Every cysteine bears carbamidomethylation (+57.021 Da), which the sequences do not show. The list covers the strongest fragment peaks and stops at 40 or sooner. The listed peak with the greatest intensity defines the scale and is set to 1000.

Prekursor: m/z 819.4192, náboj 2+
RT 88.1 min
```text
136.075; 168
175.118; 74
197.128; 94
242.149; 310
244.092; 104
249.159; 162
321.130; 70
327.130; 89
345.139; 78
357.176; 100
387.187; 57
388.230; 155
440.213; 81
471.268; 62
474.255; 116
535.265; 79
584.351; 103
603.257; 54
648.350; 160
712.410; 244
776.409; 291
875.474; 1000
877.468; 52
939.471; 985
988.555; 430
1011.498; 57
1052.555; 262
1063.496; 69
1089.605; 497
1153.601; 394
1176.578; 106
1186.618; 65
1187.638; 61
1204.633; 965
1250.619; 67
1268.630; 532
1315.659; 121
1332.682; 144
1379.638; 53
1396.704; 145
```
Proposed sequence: GALQDTIYQLM(+15.99)GGVR, 99%
PTMs: oxidation on M11 | Elemental formula: C70H116N20O23S | Precursor error: -0.3 ppm | Share of listed intensity explained: 84% | Backbone bonds with an ion: 10 of 14 | Species: Staphylococcus aureus | Measured neutral mass: 1636.824 Da | Residues the ladder does not order: G1-L3, G12-V14
Peak identities:
```text
136.075; 168 = Y immonium
175.118; 74 = y1
197.128; 94 = unassigned
242.149; 310 = b3
244.092; 104 = int(QD)
249.159; 162 = unassigned
321.130; 70 = unassigned
327.130; 89 = int(QDT-H2O)
345.139; 78 = int(QDT)
357.176; 100 = int(LQD)
387.187; 57 = unassigned
388.230; 155 = y4
440.213; 81 = unassigned
471.268; 62 = y5-CH4SO
474.255; 116 = unassigned
535.265; 79 = y5
584.351; 103 = y6-CH4SO
603.257; 54 = unassigned
648.350; 160 = y6
712.410; 244 = y7-CH4SO
776.409; 291 = y7
875.474; 1000 = y8-CH4SO
877.468; 52 = unassigned
939.471; 985 = y8
988.555; 430 = y9-CH4SO
1011.498; 57 = unassigned
1052.555; 262 = y9
1063.496; 69 = unassigned
1089.605; 497 = y10-CH4SO
1153.601; 394 = y10
1176.578; 106 = unassigned
1186.618; 65 = unassigned
1187.638; 61 = unassigned
1204.633; 965 = y11-CH4SO
1250.619; 67 = b11
1268.630; 532 = y11
1315.659; 121 = unassigned
1332.682; 144 = y12-CH4SO
1379.638; 53 = unassigned
1396.704; 145 = unassigned
```

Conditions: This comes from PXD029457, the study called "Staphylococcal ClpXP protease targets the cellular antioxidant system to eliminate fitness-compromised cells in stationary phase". The analysed material came from Staphylococcus aureus. Digestion: trypsin. Source instrument: Orbitrap Fusion Lumos.